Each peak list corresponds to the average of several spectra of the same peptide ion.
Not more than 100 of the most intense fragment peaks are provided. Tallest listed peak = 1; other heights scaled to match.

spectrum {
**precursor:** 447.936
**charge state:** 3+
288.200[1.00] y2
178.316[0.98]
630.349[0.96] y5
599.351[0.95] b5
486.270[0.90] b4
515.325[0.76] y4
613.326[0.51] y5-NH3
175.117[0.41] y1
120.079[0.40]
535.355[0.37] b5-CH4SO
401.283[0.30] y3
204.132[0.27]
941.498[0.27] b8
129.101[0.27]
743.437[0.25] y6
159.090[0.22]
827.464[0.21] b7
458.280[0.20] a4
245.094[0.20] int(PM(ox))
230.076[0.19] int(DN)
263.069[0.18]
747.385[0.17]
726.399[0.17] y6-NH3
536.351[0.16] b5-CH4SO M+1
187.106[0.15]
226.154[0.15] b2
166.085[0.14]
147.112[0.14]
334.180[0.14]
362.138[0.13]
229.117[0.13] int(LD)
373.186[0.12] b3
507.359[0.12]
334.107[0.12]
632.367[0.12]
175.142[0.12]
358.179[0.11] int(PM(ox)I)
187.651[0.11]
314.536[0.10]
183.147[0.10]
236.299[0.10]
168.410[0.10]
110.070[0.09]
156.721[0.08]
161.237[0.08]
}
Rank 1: KPM(ox)ILLDNILR
Confidence: 0.99
Runners-up: n/a
Molecular formula: C60H108N16O16S
Bonds covered: 9 of 10
From protein: Polyphosphate kinase (ppk, P0A7B1)
Location: 194-204
Organism: Escherichia coli

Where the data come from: This sample is of Escherichia coli origin. Which fragmentation method? HCD.